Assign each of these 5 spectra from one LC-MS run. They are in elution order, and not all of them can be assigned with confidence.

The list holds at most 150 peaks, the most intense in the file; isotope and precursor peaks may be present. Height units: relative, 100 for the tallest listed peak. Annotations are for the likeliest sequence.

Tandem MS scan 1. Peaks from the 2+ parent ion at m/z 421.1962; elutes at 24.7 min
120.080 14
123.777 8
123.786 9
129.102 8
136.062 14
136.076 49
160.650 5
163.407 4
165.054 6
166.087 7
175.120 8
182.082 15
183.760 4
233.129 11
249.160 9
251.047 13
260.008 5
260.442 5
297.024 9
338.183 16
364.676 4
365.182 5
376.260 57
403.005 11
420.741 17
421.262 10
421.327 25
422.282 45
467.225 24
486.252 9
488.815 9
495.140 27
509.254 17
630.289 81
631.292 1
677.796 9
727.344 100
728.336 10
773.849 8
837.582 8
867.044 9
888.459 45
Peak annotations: none made
Putative peptide: unassigned

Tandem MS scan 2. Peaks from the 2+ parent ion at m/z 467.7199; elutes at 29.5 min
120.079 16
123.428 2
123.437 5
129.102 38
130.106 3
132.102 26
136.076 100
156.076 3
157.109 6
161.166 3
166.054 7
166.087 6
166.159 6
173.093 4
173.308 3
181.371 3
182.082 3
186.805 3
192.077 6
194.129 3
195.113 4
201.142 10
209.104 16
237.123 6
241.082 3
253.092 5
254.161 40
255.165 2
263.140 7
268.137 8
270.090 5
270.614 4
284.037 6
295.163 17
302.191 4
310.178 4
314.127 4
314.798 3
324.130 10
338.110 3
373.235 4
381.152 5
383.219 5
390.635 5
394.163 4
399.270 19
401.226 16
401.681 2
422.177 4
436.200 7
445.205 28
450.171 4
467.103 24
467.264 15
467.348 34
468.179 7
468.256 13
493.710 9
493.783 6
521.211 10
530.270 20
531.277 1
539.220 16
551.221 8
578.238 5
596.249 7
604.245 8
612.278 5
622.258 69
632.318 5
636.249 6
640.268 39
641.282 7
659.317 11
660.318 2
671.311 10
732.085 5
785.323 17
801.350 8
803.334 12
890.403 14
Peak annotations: {"132.102": "y1+", "295.163": "y2+", "209.104": "b2+", "324.130": "b3+", "381.152": "b4+", "539.220": "b6+", "640.268": "b7+", "803.334": "b8+", "450.171": "b5-H2O+", "521.211": "b6-H2O+", "622.258": "b7-H2O+", "785.323": "b8-H2O+", "612.278": "a7+", "173.093": "int(AT)", "253.092": "int(HD)", "136.076": "imm Y"}
Putative peptide: AHDGSATYL
Match probability: 0.95
Source protein: Intraflagellar transport protein 25 homolog (IFT25, Q9Y547)
Location: 107-115

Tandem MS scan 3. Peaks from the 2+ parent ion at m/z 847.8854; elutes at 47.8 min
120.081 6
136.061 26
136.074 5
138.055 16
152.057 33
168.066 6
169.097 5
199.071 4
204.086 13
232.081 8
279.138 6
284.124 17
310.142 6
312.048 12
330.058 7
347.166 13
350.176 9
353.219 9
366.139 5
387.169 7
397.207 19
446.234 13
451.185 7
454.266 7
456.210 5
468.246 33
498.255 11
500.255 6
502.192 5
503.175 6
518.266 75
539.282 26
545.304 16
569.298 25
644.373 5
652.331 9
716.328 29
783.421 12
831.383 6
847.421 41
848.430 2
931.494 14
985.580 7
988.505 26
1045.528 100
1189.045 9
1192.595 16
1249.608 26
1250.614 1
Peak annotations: none made
Putative peptide: no peptide assigned

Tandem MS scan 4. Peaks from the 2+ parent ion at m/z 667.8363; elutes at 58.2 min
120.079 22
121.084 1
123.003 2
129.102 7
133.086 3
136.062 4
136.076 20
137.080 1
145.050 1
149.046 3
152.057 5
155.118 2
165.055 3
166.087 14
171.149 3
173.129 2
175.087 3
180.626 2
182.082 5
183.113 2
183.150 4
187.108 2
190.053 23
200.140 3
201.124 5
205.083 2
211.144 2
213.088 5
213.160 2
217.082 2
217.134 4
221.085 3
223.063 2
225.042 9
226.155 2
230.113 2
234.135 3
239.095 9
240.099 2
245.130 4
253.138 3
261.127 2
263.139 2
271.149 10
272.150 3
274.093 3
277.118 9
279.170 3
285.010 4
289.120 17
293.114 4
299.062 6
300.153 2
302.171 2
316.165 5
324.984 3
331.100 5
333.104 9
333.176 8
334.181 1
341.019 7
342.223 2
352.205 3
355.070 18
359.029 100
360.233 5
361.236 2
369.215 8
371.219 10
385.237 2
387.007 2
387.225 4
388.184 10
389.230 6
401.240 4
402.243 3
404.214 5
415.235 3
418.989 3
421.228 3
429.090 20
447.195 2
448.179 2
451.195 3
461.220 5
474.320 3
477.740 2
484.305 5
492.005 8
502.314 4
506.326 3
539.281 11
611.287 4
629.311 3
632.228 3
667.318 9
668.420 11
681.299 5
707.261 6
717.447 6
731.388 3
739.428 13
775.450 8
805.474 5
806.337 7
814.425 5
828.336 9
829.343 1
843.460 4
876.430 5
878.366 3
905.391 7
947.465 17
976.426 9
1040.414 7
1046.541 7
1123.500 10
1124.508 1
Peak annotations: {"205.083": "y2+", "333.176": "y3+", "404.214": "y4+", "731.388": "y7+", "947.465": "y9+", "1046.541": "y10+", "190.053": "b1+", "289.120": "b2+", "388.184": "b3+", "261.127": "a2+", "334.181": "y3+ M+1"}
Putative peptide: (+42.01)-M(+15.99)VVSEVDIAKAD
Match probability: 0.85
Source protein: Interferon-induced GTP-binding protein Mx1 (MX1, P20591)
Location: 1-12

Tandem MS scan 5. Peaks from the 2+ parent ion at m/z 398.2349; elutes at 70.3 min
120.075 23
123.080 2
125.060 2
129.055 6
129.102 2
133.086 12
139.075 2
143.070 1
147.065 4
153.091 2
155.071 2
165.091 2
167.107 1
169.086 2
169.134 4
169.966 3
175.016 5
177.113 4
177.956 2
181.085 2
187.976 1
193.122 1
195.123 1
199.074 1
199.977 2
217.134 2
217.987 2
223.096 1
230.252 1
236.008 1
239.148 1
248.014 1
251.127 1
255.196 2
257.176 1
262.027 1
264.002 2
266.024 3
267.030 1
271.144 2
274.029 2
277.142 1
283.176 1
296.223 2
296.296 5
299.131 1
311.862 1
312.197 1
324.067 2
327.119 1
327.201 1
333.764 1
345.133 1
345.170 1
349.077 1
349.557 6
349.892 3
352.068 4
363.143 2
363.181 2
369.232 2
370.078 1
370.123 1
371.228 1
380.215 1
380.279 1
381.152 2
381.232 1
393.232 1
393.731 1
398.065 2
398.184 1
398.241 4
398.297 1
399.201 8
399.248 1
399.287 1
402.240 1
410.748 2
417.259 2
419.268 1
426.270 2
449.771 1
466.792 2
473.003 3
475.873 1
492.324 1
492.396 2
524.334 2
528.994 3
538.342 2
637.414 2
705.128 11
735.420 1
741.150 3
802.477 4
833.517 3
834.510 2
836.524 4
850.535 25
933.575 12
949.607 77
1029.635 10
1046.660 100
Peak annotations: none made
Putative peptide: unidentified

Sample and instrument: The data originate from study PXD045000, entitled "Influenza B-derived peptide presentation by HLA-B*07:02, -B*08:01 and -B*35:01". Source organism: Homo sapiens. The sample: strain: C1R.B*35:01; material: B-lymphoblastoid cells; genotype: transfected with HLA-B*35:01; treatment: uninfected; extract: HLA class I peptides immunopurified with W6/32 antibody; fraction: pool 2. The peptides went into the measurement without being digested by a protease. The peptides were measured on Q Exactive.